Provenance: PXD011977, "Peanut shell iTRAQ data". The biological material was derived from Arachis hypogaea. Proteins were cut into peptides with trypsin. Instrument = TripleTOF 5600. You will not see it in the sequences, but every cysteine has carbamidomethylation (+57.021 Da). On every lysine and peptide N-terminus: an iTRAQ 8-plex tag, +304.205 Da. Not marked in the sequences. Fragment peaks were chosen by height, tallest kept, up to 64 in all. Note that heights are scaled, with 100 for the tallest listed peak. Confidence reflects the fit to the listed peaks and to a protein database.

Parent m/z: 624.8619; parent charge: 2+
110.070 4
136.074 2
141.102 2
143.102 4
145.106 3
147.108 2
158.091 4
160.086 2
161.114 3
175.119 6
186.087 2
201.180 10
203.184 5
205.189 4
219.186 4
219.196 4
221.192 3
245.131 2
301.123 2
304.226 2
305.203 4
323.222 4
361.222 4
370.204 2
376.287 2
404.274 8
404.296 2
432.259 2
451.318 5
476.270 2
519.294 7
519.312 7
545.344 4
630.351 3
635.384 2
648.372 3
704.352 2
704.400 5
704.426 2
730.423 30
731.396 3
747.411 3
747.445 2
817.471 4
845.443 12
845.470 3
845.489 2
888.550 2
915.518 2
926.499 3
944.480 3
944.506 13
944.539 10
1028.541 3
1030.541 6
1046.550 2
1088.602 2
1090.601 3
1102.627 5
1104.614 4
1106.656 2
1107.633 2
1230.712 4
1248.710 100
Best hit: VDGQLAVSR
Probability: 0.99
Could also be: -
Mods: only the fixed ones
Calculated monoisotopic mass: 1247.7141 Da
Backbone bonds with an ion: 6 of 8
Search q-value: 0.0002
Labelled peaks: y7+ = 730.423, y8+ = 845.443, b1+ = 404.274, b2+ = 519.312, y1+ = 175.119, b4+ = 704.400, b5+ = 817.471, y5+ = 545.344, y3+ = 361.222, y1-NH3+ = 158.091, y4+ = 432.259, a1+ = 376.287